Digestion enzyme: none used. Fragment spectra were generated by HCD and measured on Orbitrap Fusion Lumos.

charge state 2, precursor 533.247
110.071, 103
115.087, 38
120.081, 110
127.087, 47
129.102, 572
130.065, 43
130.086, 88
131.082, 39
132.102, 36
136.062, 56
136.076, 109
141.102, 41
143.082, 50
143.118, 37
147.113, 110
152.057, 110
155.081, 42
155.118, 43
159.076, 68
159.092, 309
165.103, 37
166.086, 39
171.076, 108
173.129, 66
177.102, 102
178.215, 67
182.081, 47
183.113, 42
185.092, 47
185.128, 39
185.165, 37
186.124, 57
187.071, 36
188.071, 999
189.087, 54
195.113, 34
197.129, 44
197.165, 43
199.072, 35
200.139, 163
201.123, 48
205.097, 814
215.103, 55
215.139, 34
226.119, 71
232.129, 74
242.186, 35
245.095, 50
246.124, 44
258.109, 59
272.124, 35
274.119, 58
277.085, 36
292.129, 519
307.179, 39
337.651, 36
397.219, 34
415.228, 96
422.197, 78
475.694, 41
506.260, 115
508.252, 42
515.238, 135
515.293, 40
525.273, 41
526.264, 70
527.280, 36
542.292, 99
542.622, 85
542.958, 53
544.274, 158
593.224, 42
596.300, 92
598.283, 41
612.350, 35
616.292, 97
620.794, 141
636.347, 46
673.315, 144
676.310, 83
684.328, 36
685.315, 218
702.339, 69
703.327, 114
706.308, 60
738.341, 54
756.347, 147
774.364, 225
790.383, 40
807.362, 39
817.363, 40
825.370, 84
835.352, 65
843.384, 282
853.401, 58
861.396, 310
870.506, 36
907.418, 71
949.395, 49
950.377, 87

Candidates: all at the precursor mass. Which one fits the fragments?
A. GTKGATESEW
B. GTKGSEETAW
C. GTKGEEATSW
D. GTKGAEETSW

D: GTKGAEETSW. In terms of matched b and y ions, the counts are 5 for A, 4 for B, 7 for C and 9 for D.

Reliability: 0.99
Ions assigned: 131.082 = a2; 159.076 = b2; 159.092 = W immonium; 205.097 = y1; 258.109 = int. GAE; 274.119 = y2-H2O; 292.129 = y2; 397.219 = b5-H2O; 415.228 = b5; 422.197 = b9-H2O(2+); 526.264 = b6-H2O; 544.274 = b6; 673.315 = b7; 756.347 = b8-H2O; 774.364 = b8; 843.384 = b9-H2O; 861.396 = b9; 907.418 = y8